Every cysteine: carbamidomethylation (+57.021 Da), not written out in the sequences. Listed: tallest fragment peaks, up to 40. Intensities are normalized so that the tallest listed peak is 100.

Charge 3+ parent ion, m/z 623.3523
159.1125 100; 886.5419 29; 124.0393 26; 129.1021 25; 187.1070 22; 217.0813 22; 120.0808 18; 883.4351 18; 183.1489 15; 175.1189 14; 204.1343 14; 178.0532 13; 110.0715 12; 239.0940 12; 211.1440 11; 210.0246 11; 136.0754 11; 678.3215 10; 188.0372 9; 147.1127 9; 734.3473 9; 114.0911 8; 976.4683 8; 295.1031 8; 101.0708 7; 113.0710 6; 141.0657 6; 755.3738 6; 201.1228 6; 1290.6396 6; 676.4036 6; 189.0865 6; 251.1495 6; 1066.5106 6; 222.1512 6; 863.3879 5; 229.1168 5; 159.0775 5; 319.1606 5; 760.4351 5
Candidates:
#1 LREQNNQVPIIMLTAK: 90%
Modifications: none
Chemical formula: C81H142N24O24S
Calculated monoisotopic mass: 1867.0350 Da
Intensity explained: 20%
Backbone bonds with an ion: 5 of 15
Measured neutral mass: 1867.035 Da
Order taken from the database: L1-N6, P9-I10, I11-A15
Peak assignments:
* 101.0708 = imm. Q
* 129.1021 = y1-H2O
* 147.1127 = y1
* 201.1228 = y2-NH3
* 676.4036 = y6
* 755.3738 = b6
* 883.4351 = b7
* 886.5419 = y8

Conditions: For digestion, trypsin was used. MS used: Orbitrap Fusion. The software merged each recognised isotope cluster into one peak at charge 1.